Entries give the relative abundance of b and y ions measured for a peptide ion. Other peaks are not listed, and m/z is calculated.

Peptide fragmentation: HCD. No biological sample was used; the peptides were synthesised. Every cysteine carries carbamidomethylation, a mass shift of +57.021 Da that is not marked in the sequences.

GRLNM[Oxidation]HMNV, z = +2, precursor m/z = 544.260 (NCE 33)
118.0863	4	y1+
214.1299	3	b2+
232.1292	22	y2+
294.6497	3	b5++
363.1792	100	b6++
428.6995	44	b7++
441.2568	10	b4+
485.7209	50	b8++
500.2286	9	y4+
588.2922	30	b5+
725.3511	70	b6+
856.3917	15	b7+

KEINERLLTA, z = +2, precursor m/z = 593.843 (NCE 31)
191.1026	16	y2+
258.1448	6	b2+
371.2289	6	b3+
385.7114	6	b6++
442.2534	8	b7++
498.7955	32	b8++
549.3193	17	b9++
573.3719	7	y5+
702.4145	9	y6+
770.4155	4	b6+
816.4574	45	y7+
929.5414	100	y8+
996.5837	14	b8+
1058.5841	94	y9+

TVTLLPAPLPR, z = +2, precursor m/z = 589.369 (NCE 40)
175.1190	8	y1+
201.1234	27	b2+
272.1717	8	y2+
302.1711	24	b3+
325.7029	3	y6++
382.2449	1	y7++
385.2558	1	y3+
415.2551	5	b4+
482.3085	12	y4+
528.3392	1	b5+
553.3456	4	y5+
650.3984	100	y6+
763.4825	12	y7+
876.5665	6	y8+
977.6143	12	y9+

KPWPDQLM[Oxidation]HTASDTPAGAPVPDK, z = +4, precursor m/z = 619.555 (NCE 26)
147.1128	8	y1+
226.1550	6	b2+
262.1397	5	y2+
278.1605	29	y5++
359.1925	49	y3+
412.2343	4	b3+
426.2347	55	y9++
458.2609	5	y4+
542.2523	5	b14+++
555.3137	68	y5+
598.2823	9	b16+++
613.3066	4	y13++
617.2894	9	b17+++
625.8030	4	b10++
626.3508	8	y6+
661.3215	3	b11++
683.3723	58	y7+
704.8375	4	b12++
732.3599	4	y15++
754.4094	26	y8+
762.3510	41	b13++
812.8749	100	b14++
851.4622	17	y9+
896.9198	9	b16++
925.4305	22	b17++
926.4489	16	y18++
960.9491	7	b18++

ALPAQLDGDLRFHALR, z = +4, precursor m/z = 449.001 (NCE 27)
175.1190	11	y1+
185.1284	21	b2+
282.1812	2	b3+
288.2030	4	y2+
304.8557	40	y7+++
359.2401	3	y3+
362.2052	9	y9+++
400.2379	3	y6++
400.5475	2	y10+++
438.2422	3	y11+++
456.7800	65	y7++
504.6074	3	y13+++
514.2934	5	y8++
536.9584	100	y14+++
542.8041	32	y9++
600.3176	31	y10++
656.8597	47	y11++
720.8890	41	y12++
756.4075	33	y13++